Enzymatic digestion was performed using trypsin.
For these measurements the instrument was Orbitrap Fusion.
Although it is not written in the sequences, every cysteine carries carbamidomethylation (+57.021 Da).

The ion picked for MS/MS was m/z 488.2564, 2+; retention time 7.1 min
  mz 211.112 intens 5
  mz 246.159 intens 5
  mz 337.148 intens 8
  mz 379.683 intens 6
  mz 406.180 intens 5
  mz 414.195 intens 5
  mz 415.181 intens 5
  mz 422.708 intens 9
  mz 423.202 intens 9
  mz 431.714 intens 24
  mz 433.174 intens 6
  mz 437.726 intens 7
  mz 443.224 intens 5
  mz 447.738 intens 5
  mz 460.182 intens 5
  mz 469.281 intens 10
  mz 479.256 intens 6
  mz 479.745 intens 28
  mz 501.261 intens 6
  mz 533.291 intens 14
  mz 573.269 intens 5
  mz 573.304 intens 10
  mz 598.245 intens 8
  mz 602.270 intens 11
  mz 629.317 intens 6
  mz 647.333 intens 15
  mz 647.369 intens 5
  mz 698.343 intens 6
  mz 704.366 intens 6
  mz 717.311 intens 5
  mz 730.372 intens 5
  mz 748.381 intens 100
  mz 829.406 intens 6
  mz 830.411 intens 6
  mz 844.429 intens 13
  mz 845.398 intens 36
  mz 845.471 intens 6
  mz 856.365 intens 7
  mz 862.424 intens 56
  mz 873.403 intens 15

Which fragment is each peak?
422.708 y7-18(2+) | 423.202 y7-17(2+) | 431.714 y7(2+) | 443.224 b4 | 479.256 precursor-18(2+) | 479.745 precursor-17(2+) | 533.291 y4 | 629.317 y5-18 | 647.333 y5 | 730.372 y6-18 | 748.381 y6 | 829.406 b7 | 830.411 b7 isotope | 845.398 y7-17 | 862.424 y7

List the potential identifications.
INTNEKEK (prob. 99%)

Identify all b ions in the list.
b4 and b7.

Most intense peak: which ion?
The peak at m/z 748.381 is y6: the last 6 residues (TNEKEK), charge 1+.

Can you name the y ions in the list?
y4, y5, y6 and y7.